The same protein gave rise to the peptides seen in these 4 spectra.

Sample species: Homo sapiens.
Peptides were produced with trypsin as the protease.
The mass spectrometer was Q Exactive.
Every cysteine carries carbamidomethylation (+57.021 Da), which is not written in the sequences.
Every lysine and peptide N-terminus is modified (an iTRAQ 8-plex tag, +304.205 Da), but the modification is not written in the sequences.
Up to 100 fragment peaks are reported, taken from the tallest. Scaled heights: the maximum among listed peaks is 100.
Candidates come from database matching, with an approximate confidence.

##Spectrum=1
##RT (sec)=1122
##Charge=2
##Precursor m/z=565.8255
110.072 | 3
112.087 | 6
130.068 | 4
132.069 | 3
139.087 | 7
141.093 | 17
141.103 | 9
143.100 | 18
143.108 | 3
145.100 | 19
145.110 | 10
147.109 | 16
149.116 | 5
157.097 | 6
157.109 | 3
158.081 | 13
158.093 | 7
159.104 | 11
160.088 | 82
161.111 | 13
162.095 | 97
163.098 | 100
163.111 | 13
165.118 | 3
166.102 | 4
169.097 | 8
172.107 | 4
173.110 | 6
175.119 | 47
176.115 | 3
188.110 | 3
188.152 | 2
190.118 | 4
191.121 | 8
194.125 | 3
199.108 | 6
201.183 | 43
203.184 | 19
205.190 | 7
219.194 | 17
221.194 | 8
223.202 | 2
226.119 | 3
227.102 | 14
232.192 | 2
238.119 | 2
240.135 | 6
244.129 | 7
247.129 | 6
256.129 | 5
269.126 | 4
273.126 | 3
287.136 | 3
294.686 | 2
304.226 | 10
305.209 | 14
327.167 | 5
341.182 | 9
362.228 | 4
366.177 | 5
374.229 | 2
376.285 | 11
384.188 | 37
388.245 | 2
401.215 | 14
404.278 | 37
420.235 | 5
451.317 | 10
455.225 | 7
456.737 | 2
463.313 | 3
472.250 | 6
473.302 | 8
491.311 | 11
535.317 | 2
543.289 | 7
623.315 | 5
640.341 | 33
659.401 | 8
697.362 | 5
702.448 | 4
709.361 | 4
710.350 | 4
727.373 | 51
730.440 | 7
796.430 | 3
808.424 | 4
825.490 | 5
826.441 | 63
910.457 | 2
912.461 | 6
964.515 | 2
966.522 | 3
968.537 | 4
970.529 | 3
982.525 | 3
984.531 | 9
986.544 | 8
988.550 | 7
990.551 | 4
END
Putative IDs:
* VSPAAPER | 0.99
Annotation: 112.087 -> R-NH3 immonium, 157.109 -> y(1)-H2O, 158.093 -> y(1)-NH3, 175.119 -> y(1), 238.119 -> SPA-H2O internal, 240.135 -> PAA internal, 256.129 -> SPA internal, 287.136 -> y(2)-NH3, 327.167 -> SPAA internal, 376.285 -> a(1), 384.188 -> y(3)-NH3, 401.215 -> y(3), 404.278 -> b(1), 455.225 -> y(4)-NH3, 463.313 -> a(2), 472.250 -> y(4), 473.302 -> b(2)-H2O, 491.311 -> b(2), 543.289 -> y(5), 623.315 -> y(6)-NH3, 640.341 -> y(6), 659.401 -> b(4), 702.448 -> a(5), 709.361 -> y(7)-H2O, 710.350 -> y(7)-NH3, 727.373 -> y(7), 730.440 -> b(5)

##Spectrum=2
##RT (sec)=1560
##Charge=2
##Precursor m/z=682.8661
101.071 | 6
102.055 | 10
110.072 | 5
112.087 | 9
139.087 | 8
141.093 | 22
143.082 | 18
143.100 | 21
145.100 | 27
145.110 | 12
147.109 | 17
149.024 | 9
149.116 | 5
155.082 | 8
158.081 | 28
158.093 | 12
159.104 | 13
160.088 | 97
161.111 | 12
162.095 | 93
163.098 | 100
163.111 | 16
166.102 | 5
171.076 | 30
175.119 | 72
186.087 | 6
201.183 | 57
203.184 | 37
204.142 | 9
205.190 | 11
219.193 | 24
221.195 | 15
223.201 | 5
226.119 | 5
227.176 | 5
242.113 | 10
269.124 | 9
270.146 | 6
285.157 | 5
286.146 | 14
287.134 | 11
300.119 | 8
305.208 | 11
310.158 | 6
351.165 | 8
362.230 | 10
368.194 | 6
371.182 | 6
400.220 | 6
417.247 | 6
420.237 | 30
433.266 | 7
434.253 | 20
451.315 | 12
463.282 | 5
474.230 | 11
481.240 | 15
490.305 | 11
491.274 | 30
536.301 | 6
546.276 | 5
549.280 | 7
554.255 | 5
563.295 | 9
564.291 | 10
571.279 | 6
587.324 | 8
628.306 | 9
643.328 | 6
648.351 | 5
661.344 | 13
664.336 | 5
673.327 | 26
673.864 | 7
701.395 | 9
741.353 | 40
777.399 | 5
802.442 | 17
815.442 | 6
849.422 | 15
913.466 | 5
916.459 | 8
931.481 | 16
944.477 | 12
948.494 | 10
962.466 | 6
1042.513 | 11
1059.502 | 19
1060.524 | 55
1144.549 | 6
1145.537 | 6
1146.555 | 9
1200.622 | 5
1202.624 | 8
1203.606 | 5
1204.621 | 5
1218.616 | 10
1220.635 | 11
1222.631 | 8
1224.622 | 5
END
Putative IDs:
* EETGQVLER | 0.99
Annotation: 101.071 -> Q immonium, 102.055 -> E immonium, 112.087 -> R-NH3 immonium, 158.093 -> y(1)-NH3, 175.119 -> y(1), 286.146 -> y(2)-H2O, 287.134 -> y(2)-NH3, 400.220 -> y(3)-NH3, 417.247 -> y(3), 434.253 -> b(1), 563.295 -> b(2), 664.336 -> b(3), 673.864 -> parent-H2O++, 701.395 -> y(6), 802.442 -> y(7), 849.422 -> b(5), 913.466 -> y(8)-H2O, 931.481 -> y(8), 948.494 -> b(6)

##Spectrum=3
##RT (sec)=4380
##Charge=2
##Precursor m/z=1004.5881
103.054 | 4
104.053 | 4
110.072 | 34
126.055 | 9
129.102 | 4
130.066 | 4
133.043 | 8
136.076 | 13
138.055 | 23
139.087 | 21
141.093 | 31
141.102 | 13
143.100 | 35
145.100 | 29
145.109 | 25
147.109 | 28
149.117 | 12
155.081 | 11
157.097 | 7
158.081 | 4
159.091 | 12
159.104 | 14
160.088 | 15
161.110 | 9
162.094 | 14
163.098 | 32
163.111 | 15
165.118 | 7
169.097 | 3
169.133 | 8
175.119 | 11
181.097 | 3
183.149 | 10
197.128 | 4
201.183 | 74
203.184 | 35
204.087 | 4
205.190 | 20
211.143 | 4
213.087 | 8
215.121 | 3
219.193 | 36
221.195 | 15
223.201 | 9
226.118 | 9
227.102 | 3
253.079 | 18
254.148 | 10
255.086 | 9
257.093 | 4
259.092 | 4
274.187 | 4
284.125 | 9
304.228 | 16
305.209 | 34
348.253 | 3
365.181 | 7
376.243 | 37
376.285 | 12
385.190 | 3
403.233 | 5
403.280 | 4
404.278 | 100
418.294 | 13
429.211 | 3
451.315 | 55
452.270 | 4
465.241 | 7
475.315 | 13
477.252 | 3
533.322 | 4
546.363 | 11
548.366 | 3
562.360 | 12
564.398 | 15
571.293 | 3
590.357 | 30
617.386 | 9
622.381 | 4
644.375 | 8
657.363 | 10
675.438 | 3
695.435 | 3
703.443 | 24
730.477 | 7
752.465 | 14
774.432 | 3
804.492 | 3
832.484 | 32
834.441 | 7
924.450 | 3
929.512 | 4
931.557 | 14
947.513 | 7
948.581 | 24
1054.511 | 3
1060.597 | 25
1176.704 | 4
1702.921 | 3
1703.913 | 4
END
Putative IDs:
* VWLEVEPVGMLK | 0.99
Annotation: 104.053 -> M immonium, 159.091 -> W immonium, 254.148 -> PVG internal, 305.209 -> whole tag, 376.285 -> a(1), 385.190 -> PVGM internal, 404.278 -> b(1), 429.211 -> WLE internal, 451.315 -> y(1), 562.360 -> a(2), 564.398 -> y(2), 590.357 -> b(2), 644.375 -> y(9)-H2O++, 675.438 -> a(3), 695.435 -> y(3), 703.443 -> b(3), 752.465 -> y(4), 804.492 -> a(4), 832.484 -> b(4), 931.557 -> b(5), 948.581 -> y(6), 1060.597 -> b(6), 1176.704 -> y(8)

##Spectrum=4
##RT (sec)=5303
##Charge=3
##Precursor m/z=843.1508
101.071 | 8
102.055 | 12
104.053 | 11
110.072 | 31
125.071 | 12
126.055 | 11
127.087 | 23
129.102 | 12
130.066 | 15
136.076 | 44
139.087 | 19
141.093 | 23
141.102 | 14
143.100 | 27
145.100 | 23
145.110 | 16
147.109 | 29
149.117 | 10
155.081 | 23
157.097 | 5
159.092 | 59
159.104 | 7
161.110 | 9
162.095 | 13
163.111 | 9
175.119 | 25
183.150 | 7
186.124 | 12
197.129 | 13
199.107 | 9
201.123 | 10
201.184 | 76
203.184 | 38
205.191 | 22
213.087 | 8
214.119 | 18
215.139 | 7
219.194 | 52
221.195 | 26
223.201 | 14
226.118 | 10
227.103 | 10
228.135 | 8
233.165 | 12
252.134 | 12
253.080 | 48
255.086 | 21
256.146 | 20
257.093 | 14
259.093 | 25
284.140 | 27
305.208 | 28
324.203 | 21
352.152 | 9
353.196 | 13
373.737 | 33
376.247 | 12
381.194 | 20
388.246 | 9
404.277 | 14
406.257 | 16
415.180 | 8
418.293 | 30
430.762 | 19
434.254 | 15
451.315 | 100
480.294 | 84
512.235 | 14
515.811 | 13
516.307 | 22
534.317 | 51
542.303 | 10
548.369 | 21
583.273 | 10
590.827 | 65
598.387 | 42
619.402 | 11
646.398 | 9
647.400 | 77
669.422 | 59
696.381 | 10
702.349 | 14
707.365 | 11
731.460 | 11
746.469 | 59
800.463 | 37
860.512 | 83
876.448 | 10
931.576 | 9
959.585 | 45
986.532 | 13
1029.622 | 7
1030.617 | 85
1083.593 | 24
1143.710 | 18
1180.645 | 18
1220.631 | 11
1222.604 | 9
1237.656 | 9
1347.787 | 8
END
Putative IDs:
* TQLVNVAIFGPPWMAFK | 0.99
Annotation: 101.071 -> Q immonium, 104.053 -> M immonium, 159.092 -> W immonium, 252.134 -> GPP internal, 381.194 -> PPW internal, 406.257 -> b(1), 415.180 -> PWM internal, 451.315 -> y(1), 512.235 -> PPWM internal, 516.307 -> b(2)-H2O, 534.317 -> b(2), 542.303 -> y(6)++, 590.827 -> y(7)++, 598.387 -> y(2), 619.402 -> a(3), 647.400 -> b(3), 669.422 -> y(3), 746.469 -> b(4), 800.463 -> y(4), 860.512 -> b(5), 959.585 -> b(6), 986.532 -> y(5), 1030.617 -> b(7), 1083.593 -> y(6), 1143.710 -> b(8), 1180.645 -> y(7), 1220.631 -> y(8)-NH3, 1237.656 -> y(8), 1347.787 -> b(10)

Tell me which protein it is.
Cell surface glycoprotein MUC18 (MCAM, P43121).

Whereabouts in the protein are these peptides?
VWLEVEPVGMLK (252-263), VSPAAPER (348-355), EETGQVLER (380-388), TQLVNVAIFGPPWMAFK (420-436).

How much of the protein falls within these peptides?
46 of the 646 residues, or 7%.